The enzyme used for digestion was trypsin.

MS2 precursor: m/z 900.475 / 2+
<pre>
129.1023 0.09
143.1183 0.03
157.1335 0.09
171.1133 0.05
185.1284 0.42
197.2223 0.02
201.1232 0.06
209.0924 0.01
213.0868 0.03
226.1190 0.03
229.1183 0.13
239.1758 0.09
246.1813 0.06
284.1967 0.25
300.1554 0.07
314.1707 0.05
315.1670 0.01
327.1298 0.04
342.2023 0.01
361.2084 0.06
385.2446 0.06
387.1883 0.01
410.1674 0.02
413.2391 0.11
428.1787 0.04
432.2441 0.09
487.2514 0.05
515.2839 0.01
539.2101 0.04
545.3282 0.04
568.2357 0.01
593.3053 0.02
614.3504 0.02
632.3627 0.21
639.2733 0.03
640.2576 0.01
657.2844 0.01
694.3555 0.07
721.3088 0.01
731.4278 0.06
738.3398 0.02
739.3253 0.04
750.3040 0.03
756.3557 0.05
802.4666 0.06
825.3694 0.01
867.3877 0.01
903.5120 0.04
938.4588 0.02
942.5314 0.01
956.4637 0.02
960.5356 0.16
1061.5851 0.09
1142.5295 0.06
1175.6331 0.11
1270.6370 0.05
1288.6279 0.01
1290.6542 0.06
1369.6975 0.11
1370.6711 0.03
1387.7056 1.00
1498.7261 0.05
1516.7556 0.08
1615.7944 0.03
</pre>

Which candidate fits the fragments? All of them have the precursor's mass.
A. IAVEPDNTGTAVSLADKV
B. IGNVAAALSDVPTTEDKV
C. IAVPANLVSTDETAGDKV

IAVEPDNTGTAVSLADKV (A).

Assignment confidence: very strong
Fragment assignments:
143.1183,int. AV-CO
157.1335,a2
171.1133,int. AV
185.1284,b2
201.1232,int. SL
213.0868,int. PD
229.1183,int. VE
246.1813,y2
284.1967,b3
300.1554,int. AVE
315.1670,int. ADK
327.1298,int. PDN
361.2084,y3
385.2446,a4
387.1883,int. SLAD
413.2391,b4
428.1787,int. PDNT
432.2441,y4
545.3282,y5
614.3504,y6-H2O
632.3627,y6
694.3555,y14++
731.4278,y7
802.4666,y8
903.5120,y9
942.5314,y10-H2O
960.5356,y10
1061.5851,y11
1175.6331,y12
1290.6542,y13
1369.6975,y14-H2O
1370.6711,y14-NH3
1387.7056,y14
1498.7261,y15-H2O
1516.7556,y15